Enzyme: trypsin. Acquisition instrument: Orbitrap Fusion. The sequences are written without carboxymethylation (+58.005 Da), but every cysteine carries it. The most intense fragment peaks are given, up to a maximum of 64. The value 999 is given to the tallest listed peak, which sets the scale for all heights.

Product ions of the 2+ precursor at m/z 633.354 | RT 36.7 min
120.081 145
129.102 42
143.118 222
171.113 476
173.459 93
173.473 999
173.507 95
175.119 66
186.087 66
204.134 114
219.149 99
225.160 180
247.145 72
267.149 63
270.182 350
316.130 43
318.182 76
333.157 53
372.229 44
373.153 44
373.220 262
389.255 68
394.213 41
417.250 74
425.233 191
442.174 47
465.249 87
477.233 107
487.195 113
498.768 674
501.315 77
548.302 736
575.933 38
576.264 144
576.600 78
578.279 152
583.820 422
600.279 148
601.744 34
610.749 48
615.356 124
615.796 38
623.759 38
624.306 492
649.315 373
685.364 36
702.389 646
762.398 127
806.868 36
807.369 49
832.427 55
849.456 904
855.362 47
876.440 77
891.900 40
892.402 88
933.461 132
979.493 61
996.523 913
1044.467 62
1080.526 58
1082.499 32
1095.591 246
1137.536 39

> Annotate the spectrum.
996.523 -> y8; 849.456 -> y7; 548.302 -> y9++; 498.768 -> y8++; 702.389 -> y6; 171.113 -> b2; 583.820 -> y10++; 270.182 -> b3; 373.220 -> y3; 1095.591 -> y9; 143.118 -> a2; 425.233 -> y7++; 120.081 -> imm. F; 615.356 -> y5; 219.149 -> VF-CO internal; 465.249 -> AVFF internal; 501.315 -> y4; 318.182 -> AVF internal; 417.250 -> b4; 247.145 -> VF internal; 389.255 -> a4; 175.119 -> y1; 979.493 -> y8-NH3; 832.427 -> y7-NH3; 394.213 -> VFF internal; 685.364 -> y6-NH3

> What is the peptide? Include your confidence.
1) VAVFFSNKPTR | 0.99
Likely interfering peptide: QGFGNIATSADGK, charge 2, m/z 633.31; its peaks: 186.087 -> b2; 204.134 -> y2; 333.157 -> b3; 477.233 -> y5; 578.279 -> y6; 649.315 -> y7; 762.398 -> y8; 876.440 -> y9; 933.461 -> y10; 1080.526 -> y11